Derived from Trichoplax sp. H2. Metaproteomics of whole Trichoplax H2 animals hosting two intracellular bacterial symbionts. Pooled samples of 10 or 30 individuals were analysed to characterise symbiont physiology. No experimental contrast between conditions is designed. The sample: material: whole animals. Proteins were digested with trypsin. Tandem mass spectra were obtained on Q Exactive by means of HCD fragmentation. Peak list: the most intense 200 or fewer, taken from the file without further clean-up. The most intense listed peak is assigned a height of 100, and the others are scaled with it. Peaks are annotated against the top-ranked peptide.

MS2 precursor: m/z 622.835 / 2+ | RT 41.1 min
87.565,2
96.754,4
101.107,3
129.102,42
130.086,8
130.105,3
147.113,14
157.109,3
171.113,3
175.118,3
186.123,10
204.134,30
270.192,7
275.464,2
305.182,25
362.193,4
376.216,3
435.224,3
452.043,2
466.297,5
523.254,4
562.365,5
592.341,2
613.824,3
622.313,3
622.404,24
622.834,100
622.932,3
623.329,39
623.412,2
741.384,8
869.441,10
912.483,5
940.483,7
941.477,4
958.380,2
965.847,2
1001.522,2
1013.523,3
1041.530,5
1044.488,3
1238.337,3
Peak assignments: 147.113 (y1) | 204.134 (y2) | 305.182 (y3) | 376.216 (y4) | 270.192 (b2) | 741.384 (b7) | 869.441 (b8) | 435.224 (b8 2+) | 940.483 (b9) | 1041.530 (b10) | 129.102 (y1-H2O) | 130.086 (y1-NH3) | 186.123 (y2-H2O) | 362.193 (b7-H2O 2+) | 912.483 (a9) | 613.824 (p-H2O 2+) | 622.834 (p 2+) | 101.107 (Imm-K) | 130.105 (y1-H2O iso1)
Best hit: RIPSASEQATGK
Assignment confidence: almost certain, 99%
Elemental formula: C51H89N17O19 | Monoisotopic mass: 1243.6521 Da | Share of listed intensity explained: 70% | Observed mass: 1243.655 Da | Order not fixed by the main ion series: R1-I2, P3-E7